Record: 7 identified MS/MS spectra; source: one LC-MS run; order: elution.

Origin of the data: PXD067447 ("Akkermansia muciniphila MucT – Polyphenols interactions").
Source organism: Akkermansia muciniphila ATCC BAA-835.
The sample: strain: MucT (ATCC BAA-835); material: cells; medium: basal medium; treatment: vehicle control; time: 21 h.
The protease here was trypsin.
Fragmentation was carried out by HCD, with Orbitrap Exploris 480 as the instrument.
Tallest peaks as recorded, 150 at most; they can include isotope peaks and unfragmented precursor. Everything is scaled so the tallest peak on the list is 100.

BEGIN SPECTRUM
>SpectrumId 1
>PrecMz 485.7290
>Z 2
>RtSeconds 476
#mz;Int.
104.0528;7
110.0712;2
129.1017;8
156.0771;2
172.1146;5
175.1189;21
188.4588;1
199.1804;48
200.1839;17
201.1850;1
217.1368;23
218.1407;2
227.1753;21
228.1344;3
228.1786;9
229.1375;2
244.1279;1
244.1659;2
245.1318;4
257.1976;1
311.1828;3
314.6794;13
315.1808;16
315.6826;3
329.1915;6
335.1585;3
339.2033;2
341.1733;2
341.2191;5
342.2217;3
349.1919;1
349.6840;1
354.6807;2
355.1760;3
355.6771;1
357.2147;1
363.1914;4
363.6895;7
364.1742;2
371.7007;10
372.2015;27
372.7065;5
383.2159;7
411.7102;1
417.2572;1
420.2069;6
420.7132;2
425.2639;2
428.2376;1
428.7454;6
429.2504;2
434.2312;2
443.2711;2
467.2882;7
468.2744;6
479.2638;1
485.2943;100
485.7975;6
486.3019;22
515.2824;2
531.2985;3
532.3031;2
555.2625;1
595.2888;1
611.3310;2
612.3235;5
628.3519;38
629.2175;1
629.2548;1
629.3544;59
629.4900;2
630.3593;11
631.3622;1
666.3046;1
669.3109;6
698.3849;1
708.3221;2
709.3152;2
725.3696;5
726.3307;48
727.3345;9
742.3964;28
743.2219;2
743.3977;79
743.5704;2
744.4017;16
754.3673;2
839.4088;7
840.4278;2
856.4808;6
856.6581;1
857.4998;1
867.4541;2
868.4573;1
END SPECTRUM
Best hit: MLGGGGDHAR (very strong)
Backbone bonds with an ion: 6 of 9
Measured neutral mass: 969.443 Da
Residues whose order the peaks leave open: G6-D7, H8-A9
Ion assignments: 104.0528: imm. M; 110.0712: imm. H; 175.1189: y1+; 217.1368: a2+; 218.1407: a2+ isotope; 228.1344: internal LGG; 245.1318: b2+; 335.1585: y7++; 383.2159: y3+; 420.2069: y9++; 555.2625: y5+; 669.3109: y7+; 708.3221: y8-H2O+; 709.3152: y8-NH3+; 726.3307: y8+; 727.3345: y8+ isotope; 839.4088: y9+
Probably mixed in: LINPNNKR (2+), giving 227.1753: b2+; 341.2191: b3+; 417.2572: y3+; 531.2985: y4+; 628.3519: y5+; 742.3964: y6+

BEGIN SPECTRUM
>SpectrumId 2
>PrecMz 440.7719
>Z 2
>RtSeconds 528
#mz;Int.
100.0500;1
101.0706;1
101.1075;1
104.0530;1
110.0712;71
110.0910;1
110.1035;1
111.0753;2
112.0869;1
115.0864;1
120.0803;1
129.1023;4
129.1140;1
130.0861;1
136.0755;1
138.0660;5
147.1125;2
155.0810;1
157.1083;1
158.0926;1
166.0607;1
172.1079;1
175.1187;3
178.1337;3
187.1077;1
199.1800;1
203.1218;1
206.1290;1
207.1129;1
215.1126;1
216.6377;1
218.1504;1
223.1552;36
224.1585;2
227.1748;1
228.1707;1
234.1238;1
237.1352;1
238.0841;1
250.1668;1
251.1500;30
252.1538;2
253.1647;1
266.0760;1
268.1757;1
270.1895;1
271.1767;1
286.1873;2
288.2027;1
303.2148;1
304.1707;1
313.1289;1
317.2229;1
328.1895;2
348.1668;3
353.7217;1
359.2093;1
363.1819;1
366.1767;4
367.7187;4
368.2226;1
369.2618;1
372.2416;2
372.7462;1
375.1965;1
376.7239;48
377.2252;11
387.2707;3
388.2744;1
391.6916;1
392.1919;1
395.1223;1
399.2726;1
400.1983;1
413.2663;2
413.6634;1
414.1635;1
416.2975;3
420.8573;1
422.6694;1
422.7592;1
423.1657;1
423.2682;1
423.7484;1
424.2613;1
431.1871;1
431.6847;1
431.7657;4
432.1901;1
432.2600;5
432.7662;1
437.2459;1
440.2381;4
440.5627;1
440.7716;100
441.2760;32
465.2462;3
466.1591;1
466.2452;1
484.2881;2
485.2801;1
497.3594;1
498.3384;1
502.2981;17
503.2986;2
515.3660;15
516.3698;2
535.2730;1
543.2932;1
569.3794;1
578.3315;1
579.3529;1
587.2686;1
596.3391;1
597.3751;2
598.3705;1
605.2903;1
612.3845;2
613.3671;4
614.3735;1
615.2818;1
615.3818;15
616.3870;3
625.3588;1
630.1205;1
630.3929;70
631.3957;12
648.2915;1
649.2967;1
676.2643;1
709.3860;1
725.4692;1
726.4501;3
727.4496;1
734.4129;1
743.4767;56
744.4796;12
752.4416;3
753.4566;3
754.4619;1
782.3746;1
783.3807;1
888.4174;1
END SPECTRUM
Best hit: HLDVIRK (very strong)
Backbone bonds with an ion: 6 of 6
Measured neutral mass: 879.529 Da
Residues whose order the peaks leave open: none
Ion assignments: 101.1075: imm. K; 110.0712: imm. H; 111.0753: imm. H isotope; 112.0869: imm. R-NH3; 129.1023: y1-H2O+; 129.1140: imm. R; 130.0861: y1-NH3+; 147.1125: y1+; 223.1552: a2+; 224.1585: a2+ isotope; 251.1500: b2+; 252.1538: b2+ isotope; 286.1873: y2-NH3+; 303.2148: y2+; 348.1668: b3-H2O+; 359.2093: b6-NH3++; 366.1767: b3+; 367.7187: b6++; 368.2226: b6++ isotope; 369.2618: internal VIR; 372.2416: y6++; 372.7462: y6++ isotope; 399.2726: y3-NH3+; 416.2975: y3+; 431.7657: p-H2O++; 432.2600: p-NH3++; 440.7716: p++; 441.2760: p++ isotope; 465.2462: b4+; 466.2452: b4+ isotope; 484.2881: internal DVIR; 498.3384: y4-NH3+; 515.3660: y4+; 516.3698: y4+ isotope; 578.3315: b5+; 612.3845: y5-H2O+; 613.3671: y5-NH3+; 614.3735: y5-NH3+ isotope; 630.3929: y5+; 631.3957: y5+ isotope; 725.4692: y6-H2O+; 726.4501: y6-NH3+; 727.4496: y6-NH3+ isotope; 743.4767: y6+; 744.4796: y6+ isotope

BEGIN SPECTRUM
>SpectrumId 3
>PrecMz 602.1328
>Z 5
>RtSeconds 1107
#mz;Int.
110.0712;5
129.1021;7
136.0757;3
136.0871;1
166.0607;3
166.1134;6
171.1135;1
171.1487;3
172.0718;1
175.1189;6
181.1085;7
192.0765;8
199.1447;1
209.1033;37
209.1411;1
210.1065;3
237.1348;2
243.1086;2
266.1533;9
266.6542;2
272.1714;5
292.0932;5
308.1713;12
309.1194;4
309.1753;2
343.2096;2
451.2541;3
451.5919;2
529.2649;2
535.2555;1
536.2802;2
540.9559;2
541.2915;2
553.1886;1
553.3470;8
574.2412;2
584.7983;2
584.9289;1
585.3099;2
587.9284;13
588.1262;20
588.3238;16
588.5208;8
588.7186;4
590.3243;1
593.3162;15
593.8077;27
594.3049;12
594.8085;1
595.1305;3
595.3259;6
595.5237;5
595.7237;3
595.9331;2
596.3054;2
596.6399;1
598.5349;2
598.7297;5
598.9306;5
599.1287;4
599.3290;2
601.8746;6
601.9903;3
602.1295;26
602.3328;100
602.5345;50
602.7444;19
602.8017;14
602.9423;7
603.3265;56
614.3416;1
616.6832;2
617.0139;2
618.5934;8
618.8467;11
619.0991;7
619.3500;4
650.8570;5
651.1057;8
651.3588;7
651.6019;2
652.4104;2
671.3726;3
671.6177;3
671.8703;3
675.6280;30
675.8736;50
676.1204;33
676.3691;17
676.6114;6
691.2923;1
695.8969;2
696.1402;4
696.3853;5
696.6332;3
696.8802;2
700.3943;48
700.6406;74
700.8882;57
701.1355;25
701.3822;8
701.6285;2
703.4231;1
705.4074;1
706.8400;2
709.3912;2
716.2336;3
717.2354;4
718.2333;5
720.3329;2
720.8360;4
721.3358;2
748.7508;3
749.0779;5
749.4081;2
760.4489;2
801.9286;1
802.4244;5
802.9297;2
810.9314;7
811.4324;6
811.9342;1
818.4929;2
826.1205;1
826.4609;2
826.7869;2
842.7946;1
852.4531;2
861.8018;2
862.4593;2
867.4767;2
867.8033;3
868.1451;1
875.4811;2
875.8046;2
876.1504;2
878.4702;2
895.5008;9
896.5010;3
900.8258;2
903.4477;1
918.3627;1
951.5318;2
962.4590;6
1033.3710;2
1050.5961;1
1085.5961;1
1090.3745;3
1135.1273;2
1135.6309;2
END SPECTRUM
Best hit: AHVVEARPGLEVKPGDRVHLSIDAERR (strong)
Backbone bonds with an ion: 12 of 26
Measured neutral mass: 3005.628 Da
Residues whose order the peaks leave open: A6-R7, P8-E11, V12-K13, P14-D16, R17-D23, A24-E25
Ion assignments: 110.0712: imm. H; 166.1134: y2++; 175.1189: y1+; 181.1085: a2+; 209.1033: b2+; 210.1065: b2+ isotope; 266.1533: y4++; 266.6542: y4++ isotope; 308.1713: b3+; 309.1753: b3+ isotope; 451.2541: y11+++; 451.5919: y11+++ isotope; 536.2802: b5+; 540.9559: y14+++; 541.2915: y14+++ isotope; 587.9284: y26^5; 588.1262: y26^5 isotope; 588.3238: y26^5 2nd isotope; 588.5208: y26^5 3rd isotope; 598.5349: p-H2O^5; 598.7297: p-NH3^5; 598.9306: p-NH3^5 isotope; 599.1287: p-NH3^5 2nd isotope; 599.3290: p-NH3^5 3rd isotope; 602.1295: p^5; 616.6832: y16+++; 617.0139: y16+++ isotope; 748.7508: y20+++; 801.9286: y14-H2O++; 802.4244: y14-NH3++; 802.9297: y14-NH3++ isotope; 810.9314: y14++; 811.4324: y14++ isotope; 811.9342: y14++ 2nd isotope; 826.1205: b23+++; 826.4609: b23+++ isotope; 867.4767: y23+++; 867.8033: y23+++ isotope; 868.1451: y23+++ 2nd isotope

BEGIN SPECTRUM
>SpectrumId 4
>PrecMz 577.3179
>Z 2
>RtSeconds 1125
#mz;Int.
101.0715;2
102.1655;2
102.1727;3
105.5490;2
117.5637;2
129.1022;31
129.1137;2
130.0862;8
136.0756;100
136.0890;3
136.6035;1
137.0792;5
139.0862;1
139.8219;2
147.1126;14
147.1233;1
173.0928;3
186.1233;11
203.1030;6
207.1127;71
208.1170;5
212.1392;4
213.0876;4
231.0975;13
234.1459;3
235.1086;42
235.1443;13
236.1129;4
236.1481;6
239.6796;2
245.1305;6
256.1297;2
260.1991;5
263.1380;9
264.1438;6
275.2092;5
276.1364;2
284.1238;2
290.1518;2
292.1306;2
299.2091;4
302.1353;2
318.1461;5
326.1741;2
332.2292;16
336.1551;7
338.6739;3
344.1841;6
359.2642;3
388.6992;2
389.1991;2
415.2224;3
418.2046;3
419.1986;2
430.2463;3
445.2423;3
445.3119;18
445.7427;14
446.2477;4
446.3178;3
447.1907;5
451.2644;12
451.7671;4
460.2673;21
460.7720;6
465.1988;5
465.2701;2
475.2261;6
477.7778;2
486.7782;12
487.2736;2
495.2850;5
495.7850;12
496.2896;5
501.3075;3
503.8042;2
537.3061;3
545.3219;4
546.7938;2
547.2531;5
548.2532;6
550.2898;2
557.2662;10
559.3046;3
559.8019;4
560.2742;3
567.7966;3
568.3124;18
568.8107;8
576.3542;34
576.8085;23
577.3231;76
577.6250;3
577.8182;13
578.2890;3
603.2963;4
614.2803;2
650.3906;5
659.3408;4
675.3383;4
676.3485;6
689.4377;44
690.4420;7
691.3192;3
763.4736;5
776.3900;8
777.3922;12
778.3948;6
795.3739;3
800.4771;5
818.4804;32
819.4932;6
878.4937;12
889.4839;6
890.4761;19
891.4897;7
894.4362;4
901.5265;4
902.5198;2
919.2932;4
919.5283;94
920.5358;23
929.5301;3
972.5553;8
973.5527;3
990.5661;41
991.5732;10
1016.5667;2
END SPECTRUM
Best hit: YATEIMLGKK (very strong)
Backbone bonds with an ion: 8 of 9
Measured neutral mass: 1152.621 Da
Residues whose order the peaks leave open: I5-M6
Ion assignments: 129.1022: y1-H2O+; 130.0862: y1-NH3+; 136.0756: imm. Y; 137.0792: imm. Y isotope; 147.1126: y1+; 173.0928: internal AT; 186.1233: internal GK; 203.1030: internal TE-CO; 207.1127: a2+; 208.1170: a2+ isotope; 213.0876: internal TE-H2O; 231.0975: internal TE; 235.1086: b2+; 236.1129: b2+ isotope; 245.1305: internal IM; 275.2092: y2+; 284.1238: internal ATE-H2O; 299.2091: internal LGK; 302.1353: internal ATE; 318.1461: b3-H2O+; 332.2292: y3+; 336.1551: b3+; 344.1841: internal TEI; 430.2463: internal MLGK; 445.3119: y4+; 446.3178: y4+ isotope; 447.1907: b4-H2O+; 451.2644: y8-H2O++; 451.7671: y8-H2O++ isotope; 460.2673: y8++; 460.7720: y8++ isotope; 465.1988: b4+; 486.7782: y9-H2O++; 487.2736: y9-NH3++; 495.7850: y9++; 496.2896: y9++ isotope; 560.2742: b5-H2O+; 568.3124: p-H2O++; 568.8107: p-H2O++ isotope; 689.4377: y6+; 690.4420: y6+ isotope; 800.4771: y7-H2O+; 818.4804: y7+; 919.5283: y8+; 920.5358: y8+ isotope; 972.5553: y9-H2O+; 973.5527: y9-H2O+ isotope; 990.5661: y9+; 991.5732: y9+ isotope

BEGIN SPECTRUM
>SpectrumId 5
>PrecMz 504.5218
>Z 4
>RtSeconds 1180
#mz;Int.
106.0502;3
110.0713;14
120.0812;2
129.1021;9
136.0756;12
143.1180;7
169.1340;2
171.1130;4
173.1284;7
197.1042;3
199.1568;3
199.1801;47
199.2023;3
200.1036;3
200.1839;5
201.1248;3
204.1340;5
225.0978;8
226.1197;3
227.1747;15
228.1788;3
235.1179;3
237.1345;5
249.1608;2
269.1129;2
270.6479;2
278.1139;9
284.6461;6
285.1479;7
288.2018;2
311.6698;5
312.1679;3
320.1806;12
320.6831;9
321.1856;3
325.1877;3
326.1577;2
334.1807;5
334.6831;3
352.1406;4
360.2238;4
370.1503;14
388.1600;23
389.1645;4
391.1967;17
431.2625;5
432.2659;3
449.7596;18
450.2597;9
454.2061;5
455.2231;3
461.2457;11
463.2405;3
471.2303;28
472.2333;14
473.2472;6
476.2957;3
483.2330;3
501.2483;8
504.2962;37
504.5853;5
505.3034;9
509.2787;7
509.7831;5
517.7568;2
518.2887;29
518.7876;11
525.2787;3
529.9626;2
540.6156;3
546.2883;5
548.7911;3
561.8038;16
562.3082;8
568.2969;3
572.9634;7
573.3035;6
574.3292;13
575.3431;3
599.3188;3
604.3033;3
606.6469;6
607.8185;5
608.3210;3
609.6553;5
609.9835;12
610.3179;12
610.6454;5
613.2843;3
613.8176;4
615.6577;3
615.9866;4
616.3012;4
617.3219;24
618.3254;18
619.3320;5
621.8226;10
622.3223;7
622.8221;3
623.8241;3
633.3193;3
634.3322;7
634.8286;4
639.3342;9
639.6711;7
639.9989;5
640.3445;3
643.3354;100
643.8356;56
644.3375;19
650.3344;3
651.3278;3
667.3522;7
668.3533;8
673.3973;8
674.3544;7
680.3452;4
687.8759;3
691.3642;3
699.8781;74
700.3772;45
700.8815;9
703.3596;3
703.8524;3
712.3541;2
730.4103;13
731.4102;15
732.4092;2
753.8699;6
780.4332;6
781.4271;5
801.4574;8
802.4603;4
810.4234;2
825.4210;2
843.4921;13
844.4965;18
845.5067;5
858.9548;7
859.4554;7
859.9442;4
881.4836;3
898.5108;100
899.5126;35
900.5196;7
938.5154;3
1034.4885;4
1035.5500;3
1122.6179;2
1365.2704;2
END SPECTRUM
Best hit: VAQENVKVICEKQEELR (strong)
Backbone bonds with an ion: 9 of 16
Measured neutral mass: 2014.058 Da
Residues whose order the peaks leave open: N5-V6, K7-I9, C10-K12, L16-R17
Ion assignments: 143.1180: a2+; 171.1130: b2+; 288.2018: y2+; 517.7568: y8++; 529.9626: y13+++; 546.2883: y4+; 572.9634: y14+++; 573.3035: y14+++ isotope; 615.6577: y15+++; 615.9866: y15+++ isotope; 639.3342: y16+++; 639.6711: y16+++ isotope; 674.3544: y5+; 687.8759: y11++; 858.9548: y14++; 859.4554: y14++ isotope; 1034.4885: y8+

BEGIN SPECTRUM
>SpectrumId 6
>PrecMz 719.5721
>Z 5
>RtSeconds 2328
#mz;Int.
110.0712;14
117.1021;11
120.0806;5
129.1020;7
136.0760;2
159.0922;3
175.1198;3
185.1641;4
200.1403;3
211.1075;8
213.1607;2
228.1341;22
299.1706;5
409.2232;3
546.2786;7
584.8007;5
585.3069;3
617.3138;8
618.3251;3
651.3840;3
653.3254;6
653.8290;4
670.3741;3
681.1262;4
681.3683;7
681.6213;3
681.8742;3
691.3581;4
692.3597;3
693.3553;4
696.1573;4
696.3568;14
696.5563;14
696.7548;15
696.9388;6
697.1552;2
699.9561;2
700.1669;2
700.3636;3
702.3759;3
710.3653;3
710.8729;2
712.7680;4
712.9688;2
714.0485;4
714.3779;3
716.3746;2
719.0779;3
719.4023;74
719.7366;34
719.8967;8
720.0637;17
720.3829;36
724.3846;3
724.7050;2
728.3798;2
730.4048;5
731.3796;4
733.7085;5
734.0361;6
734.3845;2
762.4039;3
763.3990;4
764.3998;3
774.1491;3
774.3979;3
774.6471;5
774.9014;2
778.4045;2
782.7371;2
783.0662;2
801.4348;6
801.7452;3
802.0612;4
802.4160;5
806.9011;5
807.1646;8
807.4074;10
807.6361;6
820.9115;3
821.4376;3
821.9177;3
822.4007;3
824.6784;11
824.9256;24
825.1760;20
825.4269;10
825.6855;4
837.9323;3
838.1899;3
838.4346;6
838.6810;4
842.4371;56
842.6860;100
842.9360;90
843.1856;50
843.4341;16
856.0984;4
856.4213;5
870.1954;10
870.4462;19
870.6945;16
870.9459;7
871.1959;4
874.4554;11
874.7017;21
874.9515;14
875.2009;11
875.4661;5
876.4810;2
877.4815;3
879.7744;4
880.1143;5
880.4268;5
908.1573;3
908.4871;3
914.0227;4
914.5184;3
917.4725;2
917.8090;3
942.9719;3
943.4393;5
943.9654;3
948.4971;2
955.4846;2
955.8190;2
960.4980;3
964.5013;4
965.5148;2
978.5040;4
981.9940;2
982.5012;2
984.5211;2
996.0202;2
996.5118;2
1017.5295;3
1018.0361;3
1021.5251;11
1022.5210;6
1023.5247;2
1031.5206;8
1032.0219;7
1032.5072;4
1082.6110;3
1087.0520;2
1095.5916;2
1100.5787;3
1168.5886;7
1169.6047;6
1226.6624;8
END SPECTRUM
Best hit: VQAAMAEGDERARKIYETIGVHFGYAIAHYAR (strong)
Backbone bonds with an ion: 14 of 31
Measured neutral mass: 3592.824 Da
Residues whose order the peaks leave open: V1-Q2, A4-E17, T18-I19, G20-V21, Y30-A31
Ion assignments: 110.0712: imm. H; 120.0806: imm. F; 136.0760: imm. Y; 175.1198: y1+; 200.1403: a2+; 211.1075: b2-NH3+; 228.1341: b2+; 299.1706: b3+; 409.2232: y3+; 546.2786: y4+; 584.8007: y10++; 585.3069: y10++ isotope; 617.3138: y5+; 653.3254: y11++; 653.8290: y11++ isotope; 730.4048: y6+; 731.3796: y13++; 801.4348: y7+; 838.4346: y15++; 955.4846: b26+++; 955.8190: b26+++ isotope; 964.5013: y8+; 1021.5251: y9+; 1022.5210: y9+ isotope; 1023.5247: y9+ 2nd isotope; 1032.5072: y18-NH3++; 1087.0520: b20-NH3++; 1168.5886: y10+

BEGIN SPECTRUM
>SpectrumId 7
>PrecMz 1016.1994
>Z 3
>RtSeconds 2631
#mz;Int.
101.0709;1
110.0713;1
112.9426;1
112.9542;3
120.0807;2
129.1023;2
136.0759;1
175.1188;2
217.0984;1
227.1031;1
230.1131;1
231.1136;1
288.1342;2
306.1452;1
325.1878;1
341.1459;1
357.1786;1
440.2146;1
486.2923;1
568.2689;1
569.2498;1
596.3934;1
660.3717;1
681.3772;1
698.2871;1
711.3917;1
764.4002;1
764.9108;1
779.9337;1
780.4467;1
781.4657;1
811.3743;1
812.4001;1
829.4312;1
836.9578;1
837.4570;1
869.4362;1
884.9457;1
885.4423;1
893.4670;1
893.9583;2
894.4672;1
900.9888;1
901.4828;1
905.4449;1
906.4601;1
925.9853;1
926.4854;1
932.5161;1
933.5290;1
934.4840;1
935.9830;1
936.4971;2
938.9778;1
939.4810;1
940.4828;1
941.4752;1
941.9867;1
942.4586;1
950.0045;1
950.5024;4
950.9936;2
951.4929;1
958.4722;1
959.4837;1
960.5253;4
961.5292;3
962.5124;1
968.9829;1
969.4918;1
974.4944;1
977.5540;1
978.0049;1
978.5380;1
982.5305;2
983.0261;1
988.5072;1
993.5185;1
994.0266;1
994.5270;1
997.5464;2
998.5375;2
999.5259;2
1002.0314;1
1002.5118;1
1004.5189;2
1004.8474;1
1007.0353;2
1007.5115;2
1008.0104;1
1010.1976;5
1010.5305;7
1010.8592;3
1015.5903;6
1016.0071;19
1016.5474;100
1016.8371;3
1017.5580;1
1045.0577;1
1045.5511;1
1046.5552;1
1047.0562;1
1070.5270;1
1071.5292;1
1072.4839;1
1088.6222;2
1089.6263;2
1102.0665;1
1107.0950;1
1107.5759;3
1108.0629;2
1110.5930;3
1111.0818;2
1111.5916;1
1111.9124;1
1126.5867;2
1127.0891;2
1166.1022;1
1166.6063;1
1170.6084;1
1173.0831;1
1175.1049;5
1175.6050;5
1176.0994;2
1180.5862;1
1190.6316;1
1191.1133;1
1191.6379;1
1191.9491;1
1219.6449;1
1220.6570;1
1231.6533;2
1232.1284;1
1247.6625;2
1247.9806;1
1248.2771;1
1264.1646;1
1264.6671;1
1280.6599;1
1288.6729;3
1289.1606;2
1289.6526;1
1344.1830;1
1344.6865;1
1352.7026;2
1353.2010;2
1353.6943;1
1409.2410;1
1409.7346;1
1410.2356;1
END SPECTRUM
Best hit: QTIQNIEQQIINSDTEFTKIELERR (very strong)
Backbone bonds with an ion: 12 of 24
Measured neutral mass: 3045.576 Da
Residues whose order the peaks leave open: Q1-T2, N12-D14, T15-R24
Ion assignments: 101.0709: a1+; 120.0807: imm. F; 175.1188: y1+; 230.1131: b2+; 325.1878: b3-H2O+; 357.1786: internal NIE; 568.2689: b5-NH3+; 711.3917: y11++; 869.4362: y14++; 925.9853: y15++; 926.4854: y15++ isotope; 982.5305: y16++; 983.0261: y16++ isotope; 1010.1976: p-H2O+++; 1010.5305: p-H2O+++ isotope; 1010.8592: p-H2O+++ 2nd isotope; 1046.5552: y17++; 1047.0562: y17++ isotope; 1102.0665: y18-NH3++; 1110.5930: y18++; 1166.1022: y19-H2O++; 1166.6063: y19-H2O++ isotope; 1175.1049: y19++; 1175.6050: y19++ isotope; 1176.0994: y19++ 2nd isotope; 1231.6533: y20++; 1288.6729: y21++; 1344.1830: y22-NH3++; 1344.6865: y22-NH3++ isotope; 1352.7026: y22++; 1353.2010: y22++ isotope; 1353.6943: y22++ 2nd isotope; 1409.2410: y23++; 1409.7346: y23++ isotope; 1410.2356: y23++ 2nd isotope